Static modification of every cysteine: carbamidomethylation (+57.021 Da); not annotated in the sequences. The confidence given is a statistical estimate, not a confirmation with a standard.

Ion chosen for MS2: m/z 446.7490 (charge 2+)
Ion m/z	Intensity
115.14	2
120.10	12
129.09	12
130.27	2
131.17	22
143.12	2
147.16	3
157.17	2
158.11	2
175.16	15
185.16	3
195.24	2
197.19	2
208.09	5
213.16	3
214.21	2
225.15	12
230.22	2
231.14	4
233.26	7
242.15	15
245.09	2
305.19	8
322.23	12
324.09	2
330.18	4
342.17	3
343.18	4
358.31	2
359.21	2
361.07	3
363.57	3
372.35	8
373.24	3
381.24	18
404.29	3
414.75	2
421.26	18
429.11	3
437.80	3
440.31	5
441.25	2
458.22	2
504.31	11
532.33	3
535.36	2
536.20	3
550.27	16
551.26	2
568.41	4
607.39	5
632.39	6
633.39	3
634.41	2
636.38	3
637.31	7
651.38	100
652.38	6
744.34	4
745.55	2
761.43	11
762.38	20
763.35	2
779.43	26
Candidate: IQTEVFR
Confidence in the match: very strong, 99%
Modified residues: none | Molecular formula: C40H65N11O12 | Calculated monoisotopic mass: 891.4814 Da | Intensity explained: 64% | Precursor neutral mass: 891.483 Da
Peak assignments:
m/z 175.16: y1+
m/z 322.23: y2+
m/z 421.26: y3+
m/z 550.27: y4+
m/z 651.38: y5+
m/z 779.43: y6+
m/z 242.15: b2+
m/z 343.18: b3+
m/z 158.11: y1-NH3+
m/z 305.19: y2-NH3+
m/z 404.29: y3-NH3+
m/z 532.33: y4-H2O+
m/z 761.43: y6-H2O+
m/z 762.38: y6-NH3+
m/z 381.24: y6-H2O++
m/z 225.15: b2-NH3+
m/z 437.80: parent-H2O++
m/z 120.10: imm. F
m/z 551.26: y4+ 13C
m/z 652.38: y5+ 13C
m/z 763.35: y6-NH3+ 13C

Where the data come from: Sample origin: Salmonella phage SPN3US. Sample details: material: cells; medium: M9CA medium with glucose. For digestion, trypsin was used. Instrument used: Orbitrap Fusion Lumos. Expect fragment mass errors of up to 0.5 m/z.